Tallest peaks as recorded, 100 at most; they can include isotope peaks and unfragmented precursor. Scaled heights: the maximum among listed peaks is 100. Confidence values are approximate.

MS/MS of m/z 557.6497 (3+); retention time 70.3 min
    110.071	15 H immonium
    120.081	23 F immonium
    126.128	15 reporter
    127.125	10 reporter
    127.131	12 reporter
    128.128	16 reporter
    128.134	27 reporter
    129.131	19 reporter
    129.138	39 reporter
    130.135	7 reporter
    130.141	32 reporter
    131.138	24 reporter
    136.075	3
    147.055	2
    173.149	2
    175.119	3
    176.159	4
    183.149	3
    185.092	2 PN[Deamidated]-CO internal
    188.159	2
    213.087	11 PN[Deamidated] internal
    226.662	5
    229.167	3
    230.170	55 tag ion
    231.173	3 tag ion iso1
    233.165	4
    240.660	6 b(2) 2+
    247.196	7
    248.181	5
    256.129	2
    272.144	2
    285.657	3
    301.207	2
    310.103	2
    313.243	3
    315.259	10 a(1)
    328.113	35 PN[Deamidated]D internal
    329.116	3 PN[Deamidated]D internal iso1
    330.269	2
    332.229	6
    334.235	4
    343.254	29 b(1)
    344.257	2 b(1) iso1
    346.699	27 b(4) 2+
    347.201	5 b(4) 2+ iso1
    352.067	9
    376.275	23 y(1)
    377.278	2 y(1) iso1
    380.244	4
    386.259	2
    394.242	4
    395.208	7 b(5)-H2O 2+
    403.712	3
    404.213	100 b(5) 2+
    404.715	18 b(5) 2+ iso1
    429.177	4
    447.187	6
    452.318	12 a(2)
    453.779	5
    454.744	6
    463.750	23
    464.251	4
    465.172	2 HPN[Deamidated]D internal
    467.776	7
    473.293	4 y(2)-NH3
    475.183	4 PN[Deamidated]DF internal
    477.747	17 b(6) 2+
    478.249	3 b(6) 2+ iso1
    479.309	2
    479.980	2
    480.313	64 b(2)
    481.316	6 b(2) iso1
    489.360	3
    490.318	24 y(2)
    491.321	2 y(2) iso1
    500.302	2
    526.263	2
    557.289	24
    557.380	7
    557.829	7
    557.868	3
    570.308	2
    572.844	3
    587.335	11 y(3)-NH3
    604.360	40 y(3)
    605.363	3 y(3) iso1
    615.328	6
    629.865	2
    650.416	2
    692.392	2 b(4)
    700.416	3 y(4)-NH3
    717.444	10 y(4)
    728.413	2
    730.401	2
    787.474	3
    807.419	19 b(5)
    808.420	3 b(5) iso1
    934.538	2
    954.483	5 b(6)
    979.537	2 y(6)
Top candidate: [TMT6plex]-IHPN[Deamidated]DFLNNK[TMT6plex] (confident)
Mods: a TMT 6/10/11-plex tag on the N-terminus, deamidation on N4 and a TMT 6/10/11-plex tag on K10; Matched intensity: 78%; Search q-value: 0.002; Protein: High molecular weight rhoptry protein 2 (RhopH2, Q8I060); Residues: 1159-1168; Taxon: Plasmodium falciparum; Measured neutral mass: 1669.927 Da

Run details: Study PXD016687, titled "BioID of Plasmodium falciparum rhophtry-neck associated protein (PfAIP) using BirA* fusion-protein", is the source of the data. The sample material stems from Plasmodium falciparum. Experimental condition: material: schizont-infected erythrocytes; genotype: PfAIP-2xFKBP-GFP with mCherry-FRB-BirA* ligase; extract: streptavidin enrichment of biotinylated proteins; method: TMT labelling, nanoLC-MS/MS Q Exactive Plus, positive DDA; mixed samples: rapalog-treated and untreated. The protease here was trypsin.